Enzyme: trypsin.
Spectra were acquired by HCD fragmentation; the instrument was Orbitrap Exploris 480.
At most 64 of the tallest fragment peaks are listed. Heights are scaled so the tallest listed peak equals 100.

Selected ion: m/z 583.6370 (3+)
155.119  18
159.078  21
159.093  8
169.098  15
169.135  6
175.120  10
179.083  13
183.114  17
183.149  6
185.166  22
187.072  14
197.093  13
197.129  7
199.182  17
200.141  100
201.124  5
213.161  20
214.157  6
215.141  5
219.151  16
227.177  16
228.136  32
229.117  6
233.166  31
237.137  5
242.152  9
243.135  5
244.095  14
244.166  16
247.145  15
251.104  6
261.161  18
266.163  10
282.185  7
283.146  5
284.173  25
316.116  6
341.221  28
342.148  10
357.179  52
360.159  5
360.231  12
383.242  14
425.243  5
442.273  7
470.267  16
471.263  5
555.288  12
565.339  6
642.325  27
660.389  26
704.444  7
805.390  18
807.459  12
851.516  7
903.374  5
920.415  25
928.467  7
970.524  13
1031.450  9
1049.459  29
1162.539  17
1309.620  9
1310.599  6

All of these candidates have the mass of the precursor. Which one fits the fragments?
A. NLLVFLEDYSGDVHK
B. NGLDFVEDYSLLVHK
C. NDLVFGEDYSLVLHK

A - NLLVFLEDYSGDVHK. The counts of b and y ions that match are 11 for A, 2 for B and 1 for C.

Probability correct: 0.99
Peaks accounted for: 200.14 a2 | 228.14 b2 | 1049.46 y9 | 341.22 b3 | 642.33 y6 | 920.42 y8 | 284.17 y2 | 805.39 y7 | 1162.54 y10 | 383.24 y3 | 555.29 y5 | 360.23 internal LVF | 266.16 y2-H2O | 1031.45 y9-H2O | 1309.62 y11